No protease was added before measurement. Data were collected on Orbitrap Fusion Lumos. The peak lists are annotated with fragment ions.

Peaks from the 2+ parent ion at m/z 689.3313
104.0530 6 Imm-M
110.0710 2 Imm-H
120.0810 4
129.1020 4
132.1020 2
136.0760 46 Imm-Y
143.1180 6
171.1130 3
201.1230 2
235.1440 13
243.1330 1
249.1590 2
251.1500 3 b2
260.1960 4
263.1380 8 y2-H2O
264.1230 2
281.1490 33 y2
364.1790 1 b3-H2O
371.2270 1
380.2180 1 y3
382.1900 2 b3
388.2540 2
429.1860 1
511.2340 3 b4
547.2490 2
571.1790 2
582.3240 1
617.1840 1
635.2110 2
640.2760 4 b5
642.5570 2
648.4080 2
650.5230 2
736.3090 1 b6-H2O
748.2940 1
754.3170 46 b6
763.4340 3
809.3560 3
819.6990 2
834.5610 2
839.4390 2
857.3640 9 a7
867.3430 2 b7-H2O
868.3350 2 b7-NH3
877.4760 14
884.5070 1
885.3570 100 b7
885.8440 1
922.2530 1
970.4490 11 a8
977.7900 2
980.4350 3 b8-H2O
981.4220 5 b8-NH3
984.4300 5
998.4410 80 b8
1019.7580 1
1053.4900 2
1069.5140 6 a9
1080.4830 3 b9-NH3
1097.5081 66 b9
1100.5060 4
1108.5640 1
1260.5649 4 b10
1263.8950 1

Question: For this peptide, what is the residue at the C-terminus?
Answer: Valine (V).

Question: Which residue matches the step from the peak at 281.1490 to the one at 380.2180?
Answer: The interval measures 99.0690 and matches valine (V), residue mass 99.0684.

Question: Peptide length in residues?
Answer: Length: 11 residues.

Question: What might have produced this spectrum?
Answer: HLMEENMIVYV, 0.99

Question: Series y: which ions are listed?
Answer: y2 and y3.

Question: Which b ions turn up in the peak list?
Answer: b2, b3, b4, b5, b6, b7, b8, b9 and b10.

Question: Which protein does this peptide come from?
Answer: NAD kinase (NADK, O95544, Homo sapiens), residues 128 to 138.